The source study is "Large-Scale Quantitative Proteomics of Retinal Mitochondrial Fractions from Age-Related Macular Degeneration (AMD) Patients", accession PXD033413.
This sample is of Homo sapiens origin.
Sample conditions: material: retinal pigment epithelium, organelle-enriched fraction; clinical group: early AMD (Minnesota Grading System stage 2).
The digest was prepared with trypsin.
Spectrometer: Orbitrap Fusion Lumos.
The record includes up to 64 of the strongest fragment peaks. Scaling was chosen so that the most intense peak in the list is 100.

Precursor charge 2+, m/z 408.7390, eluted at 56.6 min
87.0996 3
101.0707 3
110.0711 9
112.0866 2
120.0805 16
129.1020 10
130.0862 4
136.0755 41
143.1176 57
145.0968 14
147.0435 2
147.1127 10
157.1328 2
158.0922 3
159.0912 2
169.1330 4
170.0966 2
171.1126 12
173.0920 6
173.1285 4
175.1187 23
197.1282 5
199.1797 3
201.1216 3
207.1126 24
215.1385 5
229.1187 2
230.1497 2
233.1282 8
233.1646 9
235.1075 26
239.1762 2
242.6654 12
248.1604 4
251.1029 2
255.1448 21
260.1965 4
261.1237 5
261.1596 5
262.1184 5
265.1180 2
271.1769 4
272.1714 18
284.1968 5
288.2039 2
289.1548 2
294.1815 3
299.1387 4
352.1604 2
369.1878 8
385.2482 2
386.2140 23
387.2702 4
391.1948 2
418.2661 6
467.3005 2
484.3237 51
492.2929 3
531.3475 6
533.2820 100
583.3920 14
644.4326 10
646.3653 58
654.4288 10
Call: GLIFNPR
Estimated probability: 0.99
Monoisotopic mass: 815.4654 Da | Mass error: -2.4 ppm | Intensity explained: 51% | Bond coverage: 5 of 6 | From protein: WASH complex subunit 5 (WASHC5, Q12768) | Organism: Homo sapiens
Ion assignments: imm. R-NH3 = 112.0866 | imm. F = 120.0805 | a2 = 143.1176 | y1-NH3 = 158.0922 | b2 = 171.1126 | y1 = 175.1187 | IF-CO internal = 233.1646 | y2-NH3 = 255.1448 | IF internal = 261.1596 | FN internal = 262.1184 | y2 = 272.1714 | b3 = 284.1968 | y3-NH3 = 369.1878 | y3 = 386.2140 | y4 = 533.2820 | y5 = 646.3653